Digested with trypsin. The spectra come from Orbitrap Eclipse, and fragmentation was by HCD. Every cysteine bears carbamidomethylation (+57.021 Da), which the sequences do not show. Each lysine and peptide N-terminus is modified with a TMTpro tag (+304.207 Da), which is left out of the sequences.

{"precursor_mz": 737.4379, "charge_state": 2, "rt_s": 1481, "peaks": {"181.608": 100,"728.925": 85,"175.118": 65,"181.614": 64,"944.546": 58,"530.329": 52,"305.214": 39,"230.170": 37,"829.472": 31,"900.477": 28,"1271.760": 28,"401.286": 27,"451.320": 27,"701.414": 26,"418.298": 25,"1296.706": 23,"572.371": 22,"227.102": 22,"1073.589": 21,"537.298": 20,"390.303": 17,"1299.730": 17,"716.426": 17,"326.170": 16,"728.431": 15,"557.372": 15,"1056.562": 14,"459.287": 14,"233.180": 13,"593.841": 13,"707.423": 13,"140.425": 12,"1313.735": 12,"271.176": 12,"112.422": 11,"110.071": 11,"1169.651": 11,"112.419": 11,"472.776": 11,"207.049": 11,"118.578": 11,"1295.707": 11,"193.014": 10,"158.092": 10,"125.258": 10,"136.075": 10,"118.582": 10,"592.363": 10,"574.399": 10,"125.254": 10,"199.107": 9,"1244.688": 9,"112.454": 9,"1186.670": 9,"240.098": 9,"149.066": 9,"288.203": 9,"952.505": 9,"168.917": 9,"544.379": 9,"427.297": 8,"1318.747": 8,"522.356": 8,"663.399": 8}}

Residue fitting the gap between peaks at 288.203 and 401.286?
Observed difference: 113.083. Matching residue: leucine or isoleucine (L/I). Residue mass: 113.084.

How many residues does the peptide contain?
Peptide length = 10 residues.

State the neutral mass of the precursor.
1472.861 Da, calculated as (m/z − 1.00728) × 2.

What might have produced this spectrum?
LRPSADELLR [high]

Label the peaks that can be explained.
y1+ at 175.12; y2+ at 288.20; y3+ at 401.29; y4+ at 530.33; y8+ at 900.48; b1+ at 418.30; b2+ at 574.40; b6+ at 944.55; b6++ at 472.78; b7+ at 1073.59; b7++ at 537.30; b8+ at 1186.67; b8++ at 593.84; y1-NH3+ at 158.09; y2-NH3+ at 271.18; b2-NH3+ at 557.37; b8-NH3+ at 1169.65; a1+ at 390.30; precursor-H2O++ at 728.43; precursor-NH3++ at 728.93; intact tag at 305.21

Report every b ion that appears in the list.
b1, b2, b6, b7 and b8.

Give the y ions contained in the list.
y1, y2, y3, y4 and y8.

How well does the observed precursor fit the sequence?
Calculated m/z: 737.4391; error: -1.6 ppm.

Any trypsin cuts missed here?
Zero.